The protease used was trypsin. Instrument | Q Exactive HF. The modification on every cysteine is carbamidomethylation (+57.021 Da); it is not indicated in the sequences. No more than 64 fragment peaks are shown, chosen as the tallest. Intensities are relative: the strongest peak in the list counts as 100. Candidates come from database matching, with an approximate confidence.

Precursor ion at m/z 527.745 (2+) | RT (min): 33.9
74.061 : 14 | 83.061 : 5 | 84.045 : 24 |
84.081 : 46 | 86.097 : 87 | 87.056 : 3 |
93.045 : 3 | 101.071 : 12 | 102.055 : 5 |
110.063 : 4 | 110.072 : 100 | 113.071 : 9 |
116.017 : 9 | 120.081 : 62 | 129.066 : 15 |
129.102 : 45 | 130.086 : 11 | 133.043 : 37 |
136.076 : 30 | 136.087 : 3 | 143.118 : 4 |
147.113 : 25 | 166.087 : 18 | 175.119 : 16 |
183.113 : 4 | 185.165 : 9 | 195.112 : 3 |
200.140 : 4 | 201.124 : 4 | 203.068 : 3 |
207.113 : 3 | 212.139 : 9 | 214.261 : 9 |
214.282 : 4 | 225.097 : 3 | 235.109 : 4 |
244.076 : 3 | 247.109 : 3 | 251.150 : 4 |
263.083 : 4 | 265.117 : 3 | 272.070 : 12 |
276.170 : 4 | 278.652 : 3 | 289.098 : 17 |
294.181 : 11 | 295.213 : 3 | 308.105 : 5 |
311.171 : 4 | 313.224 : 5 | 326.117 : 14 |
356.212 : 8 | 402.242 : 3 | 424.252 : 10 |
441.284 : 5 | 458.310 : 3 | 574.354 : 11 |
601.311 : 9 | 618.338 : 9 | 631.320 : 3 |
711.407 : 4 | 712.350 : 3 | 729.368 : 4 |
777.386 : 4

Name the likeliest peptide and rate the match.
KALQCQCF
ID confidence: 99%
Could also be: nothing close

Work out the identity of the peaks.
Imm-Q-NH3 at 84.045 | Imm-K-NH3 at 84.081 | Imm-L/I at 86.097 | Imm-Q at 101.071 | Imm-F at 120.081 | Imm-C(cam) at 133.043 | y_1 at 166.087 | b_2-NH3 at 183.113 | b_2 at 200.140 | b_4-H2O^2 at 212.139 | b_3-H2O at 295.213 | y_2-H2O at 308.105 | b_3 at 313.224 | y_2 at 326.117 | b_4-NH3 at 424.252 | b_4 at 441.284 | b_5 at 601.311 | b_6-NH3 at 712.350 | b_6 at 729.368

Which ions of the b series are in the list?
b2, b3, b4, b5 and b6.

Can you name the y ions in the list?
y1 and y2.

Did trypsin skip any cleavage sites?
It contains 1, located after K1.

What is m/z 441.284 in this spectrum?
Assignment for m/z 441.284: b_4, i.e. the first 4 residues (KALQ), charge 1+.